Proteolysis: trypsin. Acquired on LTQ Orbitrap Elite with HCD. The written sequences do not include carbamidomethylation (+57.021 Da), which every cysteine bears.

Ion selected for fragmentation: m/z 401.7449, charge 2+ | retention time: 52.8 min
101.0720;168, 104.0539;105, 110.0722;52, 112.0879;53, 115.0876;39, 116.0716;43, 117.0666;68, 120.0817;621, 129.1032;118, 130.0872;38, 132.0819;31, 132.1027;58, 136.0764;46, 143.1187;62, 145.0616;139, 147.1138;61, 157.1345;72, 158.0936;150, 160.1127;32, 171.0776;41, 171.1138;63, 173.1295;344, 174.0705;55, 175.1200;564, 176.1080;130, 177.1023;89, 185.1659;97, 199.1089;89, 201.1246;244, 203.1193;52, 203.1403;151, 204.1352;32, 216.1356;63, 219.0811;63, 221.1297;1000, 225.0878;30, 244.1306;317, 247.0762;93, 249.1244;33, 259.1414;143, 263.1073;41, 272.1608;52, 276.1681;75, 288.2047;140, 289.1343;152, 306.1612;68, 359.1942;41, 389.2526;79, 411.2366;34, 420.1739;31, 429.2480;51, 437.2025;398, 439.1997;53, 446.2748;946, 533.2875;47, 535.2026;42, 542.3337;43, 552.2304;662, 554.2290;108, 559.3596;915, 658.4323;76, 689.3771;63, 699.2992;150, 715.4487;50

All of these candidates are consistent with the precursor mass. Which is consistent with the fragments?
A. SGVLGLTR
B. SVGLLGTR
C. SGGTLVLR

(A)
How many b and y ions match? 9 for A, 6 for B and 5 for C.

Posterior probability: 0.99
Ion assignments: 112.09 = imm(R-17), 117.07 = a2, 145.06 = b2, 158.09 = y1-17, 175.12 = y1, 216.14 = a3, 244.13 = b3, 259.14 = y2-17, 272.16 = int. GLT, 276.17 = y2, 389.25 = y3, 429.25 = y4-17, 446.27 = y4, 542.33 = y5-17, 559.36 = y5, 658.43 = y6, 715.45 = y7